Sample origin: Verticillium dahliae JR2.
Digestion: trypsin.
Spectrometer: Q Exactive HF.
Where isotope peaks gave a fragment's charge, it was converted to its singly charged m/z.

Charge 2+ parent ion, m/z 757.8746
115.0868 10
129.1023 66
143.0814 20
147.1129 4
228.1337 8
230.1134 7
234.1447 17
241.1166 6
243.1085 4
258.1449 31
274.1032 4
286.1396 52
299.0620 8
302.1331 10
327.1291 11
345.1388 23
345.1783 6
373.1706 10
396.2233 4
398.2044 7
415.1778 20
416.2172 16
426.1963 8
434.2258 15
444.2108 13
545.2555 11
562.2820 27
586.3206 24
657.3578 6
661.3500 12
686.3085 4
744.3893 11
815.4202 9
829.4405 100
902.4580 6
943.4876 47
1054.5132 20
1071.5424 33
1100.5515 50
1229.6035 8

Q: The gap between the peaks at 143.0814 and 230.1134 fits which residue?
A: Subtraction gives 87.0320, which matches the residue mass of serine (S) (87.0320).

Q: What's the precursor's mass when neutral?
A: 1513.735 Da, obtained as 2 × (m/z − 1.00728).

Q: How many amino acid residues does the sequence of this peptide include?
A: It contains 15 residues.

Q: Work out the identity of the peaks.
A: a2 = 115.0868 | y1-H2O = 129.1023 | b2 = 143.0814 | y1 = 147.1129 | int. VQ = 228.1337 | b3 = 230.1134 | y2 = 234.1447 | int. QN = 243.1085 | int. ASD = 274.1032 | int. SDV = 302.1331 | b4-H2O = 327.1291 | b4 = 345.1388 | y3-H2O = 345.1783 | int. ASDV = 373.1706 | int. PAVQ = 396.2233 | y4-H2O = 416.2172 | b5-H2O = 426.1963 | y4 = 434.2258 | b5 = 444.2108 | y5-NH3 = 545.2555 | y5 = 562.2820 | y6 = 661.3500 | b7 = 686.3085 | y8 = 829.4405 | y9 = 943.4876 | y10-NH3 = 1054.5132 | y10 = 1071.5424

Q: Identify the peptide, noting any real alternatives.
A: AASDVQNPAVQAESK 99%

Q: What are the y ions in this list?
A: y1, y2, y4, y5, y6, y8, y9 and y10.

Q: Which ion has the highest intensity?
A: Peak m/z 829.4405 -> y8: the last 8 residues (PAVQAESK), charge 1+.

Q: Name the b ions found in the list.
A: b2, b3, b4, b5 and b7.

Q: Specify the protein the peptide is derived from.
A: YAG7-like dimerisation domain-containing protein (BJF96_g353, A0AA45AQV2), residues 2 to 16; it is shared, with other genes numbering 1.